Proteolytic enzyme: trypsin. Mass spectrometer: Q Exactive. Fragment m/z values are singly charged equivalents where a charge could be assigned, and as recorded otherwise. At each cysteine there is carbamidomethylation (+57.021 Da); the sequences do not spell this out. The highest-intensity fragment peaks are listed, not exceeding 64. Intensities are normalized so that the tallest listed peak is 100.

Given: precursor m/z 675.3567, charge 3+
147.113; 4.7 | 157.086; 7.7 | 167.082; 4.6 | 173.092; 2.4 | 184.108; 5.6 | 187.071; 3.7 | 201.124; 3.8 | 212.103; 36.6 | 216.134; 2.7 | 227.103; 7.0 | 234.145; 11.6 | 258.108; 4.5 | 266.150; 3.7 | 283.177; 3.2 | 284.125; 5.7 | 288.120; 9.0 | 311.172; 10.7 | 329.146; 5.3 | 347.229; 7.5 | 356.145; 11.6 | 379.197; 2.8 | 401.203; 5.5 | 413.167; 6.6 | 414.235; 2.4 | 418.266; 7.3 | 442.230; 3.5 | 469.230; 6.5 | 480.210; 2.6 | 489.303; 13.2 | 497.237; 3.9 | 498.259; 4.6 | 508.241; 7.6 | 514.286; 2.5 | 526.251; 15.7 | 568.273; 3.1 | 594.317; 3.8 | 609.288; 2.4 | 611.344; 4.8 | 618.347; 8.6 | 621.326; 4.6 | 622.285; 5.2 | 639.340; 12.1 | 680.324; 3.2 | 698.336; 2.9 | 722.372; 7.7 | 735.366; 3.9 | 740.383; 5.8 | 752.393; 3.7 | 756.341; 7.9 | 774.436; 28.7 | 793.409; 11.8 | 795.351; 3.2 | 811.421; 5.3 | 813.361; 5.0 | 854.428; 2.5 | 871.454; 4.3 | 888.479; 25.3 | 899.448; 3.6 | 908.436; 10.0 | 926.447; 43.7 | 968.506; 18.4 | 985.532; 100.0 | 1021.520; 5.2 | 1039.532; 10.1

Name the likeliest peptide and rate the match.
LGPEEITADIPNVGEAALSK, firm

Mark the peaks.
y1 (147.113); int TA (173.092); int PN-28 (184.108); int AD (187.071); y4-17(2+) (201.124); int PN (212.103); y2-18 (216.134); int PE (227.103); y2 (234.145); int GEA (258.108); int GPE (284.125); int TAD (288.120); int PNV (311.172); int GEAA (329.146); y3 (347.229); int PEE (356.145); b4-18 (379.197); int ITAD (401.203); int GPEE (413.167); y4 (418.266); int PEEI (469.230); y5 (489.303); int PNVGE (497.237); a5 (498.259); b5-18 (508.241); b5 (526.251); int PNVGEA (568.273); a6 (611.344); y6 (618.347); b6-18 (621.326); b6 (639.340); b7-18 (722.372); b7 (740.383); y8 (774.436); b8-18 (793.409); b8 (811.421); y9-17 (871.454); y9 (888.479); b9-18 (908.436); b9 (926.447); y10-17 (968.506); y10 (985.532); b10-18 (1021.520); b10 (1039.532)

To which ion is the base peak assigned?
The peak at m/z 985.532 is the ion y10, which here means the last 10 residues (PNVGEAALSK), charge 1+.

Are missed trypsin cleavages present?
The peptide contains none.

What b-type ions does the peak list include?
b5, b6, b7, b8, b9 and b10.

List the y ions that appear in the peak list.
y1, y2, y3, y4, y5, y6, y8, y9 and y10.